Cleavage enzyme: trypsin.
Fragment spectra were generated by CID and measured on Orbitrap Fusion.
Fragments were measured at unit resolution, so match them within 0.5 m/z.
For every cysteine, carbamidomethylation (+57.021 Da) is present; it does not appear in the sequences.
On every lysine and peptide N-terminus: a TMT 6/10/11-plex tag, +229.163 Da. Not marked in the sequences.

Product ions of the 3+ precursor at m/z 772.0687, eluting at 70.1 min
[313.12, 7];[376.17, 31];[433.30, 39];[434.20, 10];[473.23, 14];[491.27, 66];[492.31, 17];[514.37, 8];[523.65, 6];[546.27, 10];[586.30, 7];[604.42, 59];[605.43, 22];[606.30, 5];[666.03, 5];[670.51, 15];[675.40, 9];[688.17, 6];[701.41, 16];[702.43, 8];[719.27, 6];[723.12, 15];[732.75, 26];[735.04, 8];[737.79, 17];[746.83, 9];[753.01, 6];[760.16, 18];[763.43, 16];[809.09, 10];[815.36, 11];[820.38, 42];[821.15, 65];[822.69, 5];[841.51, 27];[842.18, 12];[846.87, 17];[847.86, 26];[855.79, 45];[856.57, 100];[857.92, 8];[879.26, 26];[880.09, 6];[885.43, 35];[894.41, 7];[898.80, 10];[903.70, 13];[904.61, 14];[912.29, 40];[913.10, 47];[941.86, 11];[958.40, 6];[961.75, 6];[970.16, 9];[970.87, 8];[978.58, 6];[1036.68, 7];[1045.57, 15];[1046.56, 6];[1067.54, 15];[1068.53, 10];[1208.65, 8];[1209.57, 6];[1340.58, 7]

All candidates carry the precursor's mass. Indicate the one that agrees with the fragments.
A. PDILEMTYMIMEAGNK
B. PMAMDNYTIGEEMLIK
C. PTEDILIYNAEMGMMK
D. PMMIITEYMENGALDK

D (PMMIITEYMENGALDK). Counting the matched b and y ions gives 2 for A, 1 for B, 3 for C and 10 for D.

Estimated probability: 99%
Fragment assignments:
- y(1), 376.17
- y(2)-H2O, 473.23
- y(2), 491.27
- y(2) isotope, 492.31
- y(3)-H2O, 586.30
- y(3), 604.42
- y(3) isotope, 605.43
- b(9)++, 670.51
- y(4), 675.40
- b(10)++, 735.04
- b(5), 815.36
- b(12)++, 820.38
- b(13)++, 855.79
- b(14)-H2O++, 903.70
- b(14)++, 912.29
- b(15)++, 970.16
- b(7), 1045.57
- b(7) isotope, 1046.56
- b(8), 1208.65
- b(8) isotope, 1209.57